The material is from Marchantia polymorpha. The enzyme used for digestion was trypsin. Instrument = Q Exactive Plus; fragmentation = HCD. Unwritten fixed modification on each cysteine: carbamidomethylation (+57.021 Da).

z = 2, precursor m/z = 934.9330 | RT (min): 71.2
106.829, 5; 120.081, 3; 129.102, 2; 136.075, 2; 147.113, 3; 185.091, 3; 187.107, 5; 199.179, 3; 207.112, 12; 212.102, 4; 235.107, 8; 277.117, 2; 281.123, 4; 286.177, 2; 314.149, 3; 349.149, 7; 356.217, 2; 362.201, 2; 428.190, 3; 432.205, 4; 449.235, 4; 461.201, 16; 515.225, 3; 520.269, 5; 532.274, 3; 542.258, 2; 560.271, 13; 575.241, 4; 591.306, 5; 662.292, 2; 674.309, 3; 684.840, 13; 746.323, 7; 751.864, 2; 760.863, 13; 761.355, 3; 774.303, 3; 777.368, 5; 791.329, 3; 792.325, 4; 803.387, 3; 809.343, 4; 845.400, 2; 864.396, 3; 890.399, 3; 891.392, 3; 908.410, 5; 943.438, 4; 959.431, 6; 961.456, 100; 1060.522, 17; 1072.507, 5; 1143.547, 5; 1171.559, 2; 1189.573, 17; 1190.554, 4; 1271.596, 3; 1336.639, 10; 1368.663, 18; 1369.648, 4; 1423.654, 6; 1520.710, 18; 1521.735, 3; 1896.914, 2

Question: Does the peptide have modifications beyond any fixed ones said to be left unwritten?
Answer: No, nothing to report.

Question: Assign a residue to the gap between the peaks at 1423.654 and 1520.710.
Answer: Between the peaks lies a gap of 97.056, matching proline (P), for which the residue mass is 97.053.

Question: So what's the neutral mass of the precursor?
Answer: 1867.851 Da. Working: subtract the proton mass 1.00728 from the m/z, then multiply by 2.

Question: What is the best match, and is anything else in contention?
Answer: SFNPSFEVPSGEAASSQK
Probability correct: 99%
Other contenders: none

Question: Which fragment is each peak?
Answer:
y10: 961.46
y15: 1520.71
y11: 1060.52
y12: 1189.57
internal PSFE: 461.20
y15++: 760.86
internal PSFEV: 560.27
a2: 207.11
y13: 1336.64
b2: 235.11
b3: 349.15
y14: 1423.65
y5: 520.27
b8: 908.41
y6: 591.31
y8: 777.37
y4-NH3: 432.21
y10-H2O: 943.44
internal NP: 212.10
y4: 449.24
b7-NH3: 792.33
b7: 809.34
b8-NH3: 891.39
imm(F): 120.08
b7-H2O: 791.33
b8-H2O: 890.40
internal PS: 185.09
y9: 864.40
y1: 147.11
b5-H2O: 515.23
b4-H2O: 428.19
b6-H2O: 662.29
internal FE: 277.12
y1-H2O: 129.10
y15-H2O++: 751.86
y3: 362.20
y12-H2O: 1171.56

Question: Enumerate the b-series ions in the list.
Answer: b2, b3, b7 and b8.

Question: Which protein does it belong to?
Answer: Uncharacterized protein (AXG93_3817s1150, A0A176W294), residues 71 to 88.

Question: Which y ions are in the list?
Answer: y1, y3, y4, y5, y6, y8, y9, y10, y11, y12, y13, y14 and y15.

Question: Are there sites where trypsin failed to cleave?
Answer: Zero missed sites.